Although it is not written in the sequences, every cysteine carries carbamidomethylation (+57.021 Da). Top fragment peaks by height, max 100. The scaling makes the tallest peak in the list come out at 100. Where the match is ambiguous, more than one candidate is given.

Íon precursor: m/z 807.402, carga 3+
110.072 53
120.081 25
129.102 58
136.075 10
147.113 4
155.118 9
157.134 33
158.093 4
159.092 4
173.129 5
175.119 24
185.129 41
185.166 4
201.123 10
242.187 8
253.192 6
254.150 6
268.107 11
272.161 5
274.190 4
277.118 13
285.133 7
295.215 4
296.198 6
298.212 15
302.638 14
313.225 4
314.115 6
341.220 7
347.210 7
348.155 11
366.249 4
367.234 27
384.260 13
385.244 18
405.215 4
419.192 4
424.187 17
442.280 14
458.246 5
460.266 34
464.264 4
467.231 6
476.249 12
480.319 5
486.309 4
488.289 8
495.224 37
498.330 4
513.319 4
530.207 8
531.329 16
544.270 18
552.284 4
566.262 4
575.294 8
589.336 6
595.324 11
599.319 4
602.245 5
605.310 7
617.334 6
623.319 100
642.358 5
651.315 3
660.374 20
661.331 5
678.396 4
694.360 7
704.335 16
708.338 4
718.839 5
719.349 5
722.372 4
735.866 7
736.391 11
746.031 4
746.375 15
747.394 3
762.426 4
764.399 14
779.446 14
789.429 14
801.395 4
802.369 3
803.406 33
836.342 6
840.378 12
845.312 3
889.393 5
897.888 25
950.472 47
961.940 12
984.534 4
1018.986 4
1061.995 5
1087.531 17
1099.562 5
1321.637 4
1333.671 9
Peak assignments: 110.07 (H immonium), 120.08 (F immonium), 157.13 (a(2)), 158.09 (y(1)-NH3), 159.09 (W immonium), 173.13 (internal LS-CO), 175.12 (y(1)), 185.13 (b(2)), 201.12 (internal LS), 242.19 (internal LK), 274.19 (y(2)), 285.13 (internal FH), 298.21 (b(3)), 367.23 (b(4)-H2O), 385.24 (b(4)), 460.27 (y(3)), 467.23 (y(7)-NH3^2+), 480.32 (b(5)-H2O), 498.33 (b(5)), 544.27 (y(8)^2+), 575.29 (y(4)), 704.34 (y(5)), 708.34 (y(18)^3+), 718.84 (y(11)^2+), 735.87 (b(14)^2+), 746.03 (y(19)^3+), 801.40 (precursor-H2O^3+), 803.41 (y(6)), 840.38 (y(14)^2+), 897.89 (y(15)^2+), 950.47 (y(7)), 961.94 (y(16)^2+), 984.53 (b(10)), 1062.00 (y(18)^2+), 1087.53 (y(8)), 1099.56 (b(11)), 1321.64 (y(10)), 1333.67 (b(13))
Peptide: ALLSLKDGADDSFHFVEDWVR
Est. probability: 99%
Calculated monoisotopic mass: 2419.1808 Da | Backbone bonds with an ion: 16 of 20 | Taxon: Brachypodium distachyon | Measured neutral mass: 2419.184 Da | Stretches of unproven order: A1-L2, G8-D10, S12-F13

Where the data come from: Sample: Brachypodium distachyon. The sample: material: leaf; health: healthy; extract: co-immunoprecipitation eluate, in-gel trypsin digest. Enzyme: trypsin. The measurements used Q Exactive HF as the mass spectrometer and HCD for fragmentation.